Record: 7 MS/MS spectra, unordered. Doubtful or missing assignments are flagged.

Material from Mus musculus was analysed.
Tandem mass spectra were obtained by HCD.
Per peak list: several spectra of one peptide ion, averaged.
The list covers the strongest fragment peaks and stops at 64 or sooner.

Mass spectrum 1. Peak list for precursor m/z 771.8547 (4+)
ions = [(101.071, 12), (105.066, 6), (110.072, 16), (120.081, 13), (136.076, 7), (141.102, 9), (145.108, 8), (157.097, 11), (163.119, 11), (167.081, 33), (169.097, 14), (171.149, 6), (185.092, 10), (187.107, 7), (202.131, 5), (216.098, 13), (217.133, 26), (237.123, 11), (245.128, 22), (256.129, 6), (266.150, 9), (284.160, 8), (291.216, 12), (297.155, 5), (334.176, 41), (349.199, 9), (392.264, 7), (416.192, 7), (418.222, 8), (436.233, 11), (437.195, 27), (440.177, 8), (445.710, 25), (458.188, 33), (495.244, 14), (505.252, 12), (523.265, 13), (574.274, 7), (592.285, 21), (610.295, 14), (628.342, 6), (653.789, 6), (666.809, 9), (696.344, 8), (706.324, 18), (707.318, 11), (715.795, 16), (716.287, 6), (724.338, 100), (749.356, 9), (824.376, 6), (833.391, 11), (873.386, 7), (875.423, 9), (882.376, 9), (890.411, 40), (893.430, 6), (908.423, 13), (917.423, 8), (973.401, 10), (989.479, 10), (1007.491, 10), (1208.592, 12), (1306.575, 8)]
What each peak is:
mz,ion
724.34,b6
334.18,y3
890.41,b8-H2O
458.19,internal PASSD
167.08,internal PS-H2O
217.13,internal PF-CO
245.13,internal PF
592.29,b5-H2O
706.32,b6-H2O
110.07,immonium H
610.30,b5
169.10,internal PA
908.42,b8
120.08,immonium F
523.27,b4
216.10,internal SQ
1208.59,y11-H3PO4
101.07,immonium Q
436.23,b3
833.39,y16-H3PO4^2
237.12,y2
707.32,b6-NH3
157.10,internal PS-CO
185.09,internal PS
989.48,b9-H2O
1007.49,b9
349.20,b2
266.15,internal PSV-H2O
749.36,y7
882.38,y16^2
141.10,internal PA-CO
696.34,a6
418.22,b3-H2O
145.11,whole tag
1306.58,y11
284.16,internal PSV
187.11,internal SV
416.19,internal PFGN
653.79,y11^2
256.13,internal PAS
202.13,b1
297.16,internal QPA
Potential peptides:
1. (itraq4)-GFSSSNPSVVSQPASSDPHRS(ph)PFGNPFA (0.99)
Mods: an iTRAQ 4-plex tag on the N-terminus and phosphorylation on S21
Molecular formula: C129[13C]3H195N37[15N]O46P
Share of listed intensity explained: 75%
Source protein: Disabled homolog 2 (Dab2, P98078)
Location: 739-766
Residues the ladder does not order: P7-S8, V10-Q12, P13-D17, P18-S21, P22-N25, F27-A28

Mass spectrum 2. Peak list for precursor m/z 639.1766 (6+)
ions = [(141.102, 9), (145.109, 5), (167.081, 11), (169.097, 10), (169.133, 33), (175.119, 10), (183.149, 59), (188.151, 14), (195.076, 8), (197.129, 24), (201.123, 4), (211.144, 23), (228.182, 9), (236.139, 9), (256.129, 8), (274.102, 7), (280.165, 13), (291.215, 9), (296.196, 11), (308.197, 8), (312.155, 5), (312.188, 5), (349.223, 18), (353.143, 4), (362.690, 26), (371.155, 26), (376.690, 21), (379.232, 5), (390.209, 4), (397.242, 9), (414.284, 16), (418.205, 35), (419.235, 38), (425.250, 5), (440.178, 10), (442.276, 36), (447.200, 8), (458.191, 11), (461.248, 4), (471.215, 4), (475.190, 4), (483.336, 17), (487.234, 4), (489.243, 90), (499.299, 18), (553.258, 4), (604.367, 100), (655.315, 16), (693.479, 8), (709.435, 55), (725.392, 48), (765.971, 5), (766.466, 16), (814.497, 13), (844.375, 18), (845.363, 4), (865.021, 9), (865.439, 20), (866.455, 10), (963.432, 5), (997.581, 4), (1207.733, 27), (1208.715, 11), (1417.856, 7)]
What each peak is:
mz,ion
604.37,y10^2
489.24,b4
183.15,internal PI-CO
709.44,y12^2
725.39,y7
442.28,y4
418.21,b3
169.13,internal PV-CO
1207.73,y10
371.16,internal PASD
197.13,internal PV
211.14,internal PI
865.44,b8-H3PO4
499.30,y8^2
483.34,internal PLK(itraq4)
655.32,b6-H3PO4
766.47,internal PLK(itraq4)PGE
814.50,y14^2
458.19,internal PASDS
296.20,internal PVV
169.10,internal AP
175.12,y1
866.46,b8-H3PO4 isotope
141.10,internal AP-CO
397.24,internal PVVT
865.02,y15^2
693.48,internal PLPLK(itraq4)
308.20,internal PIP
256.13,internal PAS
274.10,internal ASD
1417.86,y12
312.19,internal TPL
145.11,whole tag
425.25,y4-NH3
765.97,y13^2
963.43,b8
379.23,internal PIPA
312.16,internal DPV
390.21,a3
201.12,internal SL
997.58,y8
461.25,a4
475.19,internal PS(ph)PI
Potential peptides:
1. (itraq4)-DSAAPS(ph)PIPASDSLSADPVVTPLPLPLK(itraq4)PGEPGLR (0.90)
Mods: an iTRAQ 4-plex tag on the N-terminus, phosphorylation on S6 and an iTRAQ 4-plex tag on K28
Molecular formula: C163[13C]6H278N41[15N]2O55P
Share of listed intensity explained: 76%
Source protein: FK506-binding protein 15 (Fkbp15, Q6P9Q6)
Location: 305-339
Residues the ladder does not order: D1-A3, P5-I8, P9-V20, P24-L25, P26-L27, P29-E31, P32-L34

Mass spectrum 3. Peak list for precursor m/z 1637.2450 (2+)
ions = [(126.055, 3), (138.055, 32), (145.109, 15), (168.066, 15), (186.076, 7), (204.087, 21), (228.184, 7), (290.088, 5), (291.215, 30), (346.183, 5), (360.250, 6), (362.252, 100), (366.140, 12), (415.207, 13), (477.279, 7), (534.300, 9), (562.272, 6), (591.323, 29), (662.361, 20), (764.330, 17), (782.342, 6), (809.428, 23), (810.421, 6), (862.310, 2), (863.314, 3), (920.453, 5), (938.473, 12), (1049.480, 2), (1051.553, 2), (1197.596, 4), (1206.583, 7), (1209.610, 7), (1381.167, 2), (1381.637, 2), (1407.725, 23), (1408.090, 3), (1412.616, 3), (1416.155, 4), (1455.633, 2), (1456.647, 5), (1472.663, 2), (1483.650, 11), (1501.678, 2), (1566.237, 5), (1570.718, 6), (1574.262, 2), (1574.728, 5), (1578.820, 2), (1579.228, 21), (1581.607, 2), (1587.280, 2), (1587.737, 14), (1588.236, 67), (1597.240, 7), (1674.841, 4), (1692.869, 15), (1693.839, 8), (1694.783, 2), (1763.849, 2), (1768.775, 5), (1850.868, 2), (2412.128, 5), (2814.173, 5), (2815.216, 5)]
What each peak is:
mz,ion
362.25,y2
1588.24,p-H3PO4^2
291.22,y1
591.32,y5
809.43,y7
1407.73,y13
662.36,y6
764.33,b6-H3PO4
145.11,whole tag
1692.87,y16
415.21,b3-H3PO4
938.47,y8
1483.65,b12-H3PO4
534.30,y4
1209.61,y11
477.28,y3
1206.58,y22^2
562.27,b4-H3PO4
810.42,y7 isotope
1456.65,b26^2
346.18,b2
1768.78,b15-H3PO4
920.45,y8-H2O
1674.84,y16-H2O
1197.60,y22-H2O^2
1412.62,b11-H3PO4
1381.17,y25^2
1472.66,y27-H3PO4^2
1455.63,y26-H2O^2
862.31,b6
1051.55,y9
1581.61,b12
1049.48,b8-H3PO4
Potential peptides:
1. (itraq4)-SNS(ph)FSDEREFSAPSTPTGTLEFAGGDAK(itraq4) (0.95)
Mods: an iTRAQ 4-plex tag on the N-terminus, phosphorylation on S3 and an iTRAQ 4-plex tag on K28
Molecular formula: C132[13C]6H210N35[15N]2O53P
Share of listed intensity explained: 67%
Residues the ladder does not order: S1-N2, F4-D6, E7-A12, P13-T15, P16-T17, G18-T19

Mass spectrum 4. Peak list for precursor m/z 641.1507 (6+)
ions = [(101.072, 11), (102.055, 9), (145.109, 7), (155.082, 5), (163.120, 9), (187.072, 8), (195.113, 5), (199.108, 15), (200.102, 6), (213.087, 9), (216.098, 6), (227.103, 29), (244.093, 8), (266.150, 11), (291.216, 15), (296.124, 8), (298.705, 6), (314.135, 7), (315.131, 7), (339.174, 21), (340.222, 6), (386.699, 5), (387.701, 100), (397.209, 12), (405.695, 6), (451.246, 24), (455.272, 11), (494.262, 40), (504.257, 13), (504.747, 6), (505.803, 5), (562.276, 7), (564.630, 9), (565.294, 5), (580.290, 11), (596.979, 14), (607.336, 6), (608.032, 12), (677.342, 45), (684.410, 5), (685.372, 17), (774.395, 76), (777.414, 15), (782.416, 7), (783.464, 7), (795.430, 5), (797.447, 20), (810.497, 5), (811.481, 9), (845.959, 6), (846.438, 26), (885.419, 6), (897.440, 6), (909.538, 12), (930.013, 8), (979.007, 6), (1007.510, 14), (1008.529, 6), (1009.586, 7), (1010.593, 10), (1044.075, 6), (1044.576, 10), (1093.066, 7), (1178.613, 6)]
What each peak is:
mz,ion
387.70,y5^2
774.40,y5
677.34,y4
494.26,internal PPALD
227.10,internal PE
846.44,b12^2
451.25,y2
339.17,y4^2
797.45,b12-H3PO4^2
685.37,internal PEK(itraq4)GE
199.11,internal TP
291.22,y1
777.41,b5-H2O
1007.51,b7
596.98,b13^3
504.26,b7^2
909.54,b7-H3PO4
397.21,internal PALD
580.29,y3
101.07,immonium Q
266.15,internal PPA
455.27,b7-H3PO4^2
1044.58,b17-H3PO4^2 isotope
102.06,immonium E
213.09,internal PD
564.63,b12^3
296.12,internal TPD-H2O
244.09,internal GGE
930.01,b15-H3PO4^2
187.07,internal GE
315.13,internal GGEA
1093.07,b17^2
782.42,internal PEK(itraq4)GEP
314.14,internal TPD
562.28,y3-H2O
145.11,whole tag
216.10,internal SQ
200.10,internal AQ
1044.08,b17-H3PO4^2
979.01,b15^2
298.71,b4-H3PO4^2
885.42,y6-NH3
1008.53,b7 isotope
195.11,internal PP
795.43,b5
Potential peptides:
1. (itraq4)-RLS(ph)LTPDPEK(itraq4)GEPPALDPESQGGEAQPPEC(cam)K(itraq4) (0.80)
2. (itraq4)-RLSLT(ph)PDPEK(itraq4)GEPPALDPESQGGEAQPPEC(cam)K(itraq4) (0.10)
Source protein: FK506-binding protein 15 (Fkbp15, Q6P9Q6)
Location: 1089-1119

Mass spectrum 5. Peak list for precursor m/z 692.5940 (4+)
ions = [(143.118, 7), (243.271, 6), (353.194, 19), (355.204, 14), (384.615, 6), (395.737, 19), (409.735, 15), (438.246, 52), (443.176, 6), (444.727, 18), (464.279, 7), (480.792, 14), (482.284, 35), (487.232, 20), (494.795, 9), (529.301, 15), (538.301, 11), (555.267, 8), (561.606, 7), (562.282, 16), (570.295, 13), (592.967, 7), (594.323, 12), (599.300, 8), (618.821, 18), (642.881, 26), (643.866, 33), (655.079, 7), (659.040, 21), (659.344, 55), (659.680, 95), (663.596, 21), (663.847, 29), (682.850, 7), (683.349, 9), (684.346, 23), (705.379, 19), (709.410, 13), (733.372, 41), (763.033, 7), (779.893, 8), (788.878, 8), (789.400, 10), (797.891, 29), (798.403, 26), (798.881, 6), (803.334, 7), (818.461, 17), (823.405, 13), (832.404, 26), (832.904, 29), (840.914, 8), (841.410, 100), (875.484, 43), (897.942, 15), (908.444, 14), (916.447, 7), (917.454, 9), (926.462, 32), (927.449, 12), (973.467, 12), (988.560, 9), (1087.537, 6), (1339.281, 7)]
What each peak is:
mz,ion
841.41,y14^2
438.25,b8-H3PO4^2
875.48,b8-H3PO4
733.37,y12^2
482.28,b3
926.46,y16^2
797.89,y13^2
832.90,y14-NH3^2
798.40,y6
832.40,y14-H2O^2
487.23,b8^2
353.19,b6-H3PO4^2
705.38,b6-H3PO4
618.82,y10^2
818.46,b7-H3PO4
562.28,y9^2
409.74,b7-H3PO4^2
897.94,y15^2
908.44,b16-NH3^2
594.32,y4
973.47,b8
538.30,b10-H3PO4^2
789.40,y13-NH3^2
988.56,b9-H3PO4
494.80,b9-H3PO4^2
917.45,y7-H2O
683.35,y11^2 isotope
788.88,y13-H2O^2
464.28,b3-H2O
682.85,y11^2
803.33,b6
916.45,b7
1087.54,b19^2
Potential peptides:
1. (itraq4)-HSLPS(ph)GLGLSETQITSHGFDSTK(itraq4) (0.85)
2. (itraq4)-HS(ph)LPSGLGLSETQITSHGFDSTK(itraq4) (0.10)
Mods: an iTRAQ 4-plex tag on the N-terminus, phosphorylation on S5 and an iTRAQ 4-plex tag on K23
Molecular formula: C111[13C]6H188N31[15N]2O42P
Share of listed intensity explained: 56%
Source protein: Arfaptin-1 (Arfip1, G5E8V9)
Location: 35-57
Residues the ladder does not order: H1-L3, P4-G6, T15-H17, G18-F19, D20-K23

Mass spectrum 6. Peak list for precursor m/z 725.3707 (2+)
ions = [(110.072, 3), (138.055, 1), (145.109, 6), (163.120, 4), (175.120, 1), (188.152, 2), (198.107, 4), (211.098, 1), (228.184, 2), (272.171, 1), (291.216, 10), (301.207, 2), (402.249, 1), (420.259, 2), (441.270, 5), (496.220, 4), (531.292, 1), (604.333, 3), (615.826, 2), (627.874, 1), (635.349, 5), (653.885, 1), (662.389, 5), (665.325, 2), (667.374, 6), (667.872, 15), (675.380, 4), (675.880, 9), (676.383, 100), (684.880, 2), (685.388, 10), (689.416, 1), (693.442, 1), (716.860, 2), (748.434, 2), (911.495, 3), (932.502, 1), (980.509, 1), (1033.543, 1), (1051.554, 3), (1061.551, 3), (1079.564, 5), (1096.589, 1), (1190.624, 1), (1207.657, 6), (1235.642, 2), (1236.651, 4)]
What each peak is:
mz,ion
676.38,p-H3PO4^2
291.22,y1
145.11,whole tag
441.27,b3-H3PO4
635.35,y4
604.33,b4-H3PO4
1051.55,y8-H3PO4
911.50,y6
1061.55,b8-H3PO4
420.26,y2
748.43,y5
716.86,p-NH3^2
531.29,y3-NH3
402.25,y2-H2O
932.50,b7-H3PO4
Potential peptides:
1. (itraq4)-RAS(ph)YISQEK(itraq4) (0.99)
Mods: an iTRAQ 4-plex tag on the N-terminus, phosphorylation on S3 and an iTRAQ 4-plex tag on K9
Molecular formula: C54[13C]6H101N16[15N]2O21P
Share of listed intensity explained: 58%
Residues the ladder does not order: R1-S3, S6-Q7

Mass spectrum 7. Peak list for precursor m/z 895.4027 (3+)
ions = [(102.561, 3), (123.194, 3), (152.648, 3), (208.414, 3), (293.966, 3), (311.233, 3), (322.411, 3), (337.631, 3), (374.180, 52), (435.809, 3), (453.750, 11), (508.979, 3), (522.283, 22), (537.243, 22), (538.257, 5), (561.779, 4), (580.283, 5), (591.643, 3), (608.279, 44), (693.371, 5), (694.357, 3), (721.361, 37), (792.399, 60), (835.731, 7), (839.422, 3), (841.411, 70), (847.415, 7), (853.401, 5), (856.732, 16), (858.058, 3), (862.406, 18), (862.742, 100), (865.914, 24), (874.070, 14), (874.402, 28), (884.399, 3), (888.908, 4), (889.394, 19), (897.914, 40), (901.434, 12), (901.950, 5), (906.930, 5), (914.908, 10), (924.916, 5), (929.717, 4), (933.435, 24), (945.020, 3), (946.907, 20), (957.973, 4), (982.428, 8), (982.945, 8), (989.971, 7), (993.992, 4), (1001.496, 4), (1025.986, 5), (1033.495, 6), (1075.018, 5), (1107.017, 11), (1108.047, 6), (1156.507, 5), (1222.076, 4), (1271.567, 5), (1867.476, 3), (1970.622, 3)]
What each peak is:
mz,ion
862.74,p-H3PO4^3
792.40,b7
374.18,b3
608.28,b5
897.91,y15-H3PO4^2
721.36,b6
874.40,p-CH4SO^3 isotope
933.44,y16-H3PO4^2
537.24,b4
522.28,y3
946.91,y15^2
889.39,p-H2O^3
874.07,p-CH4SO^3
453.75,y6^2
1107.02,y19-H3PO4^2
914.91,y15-CH4SO^2
982.95,y16^2 isotope
982.43,y16^2
989.97,y17-H3PO4^2
1033.50,b10
580.28,a5
693.37,a6
561.78,y8-H3PO4^2
Potential peptides:
1. (itraq4)-GGDYALAPGSQSSEM(ox)S(ph)LRDC(cam)K(itraq4)A (0.70)
2. (itraq4)-GGDYALAPGSQSS(ph)EM(ox)SLRDC(cam)K(itraq4)A (0.10)
3. (itraq4)-GGDYALAPGSQS(ph)SEM(ox)SLRDC(cam)K(itraq4)A (0.10)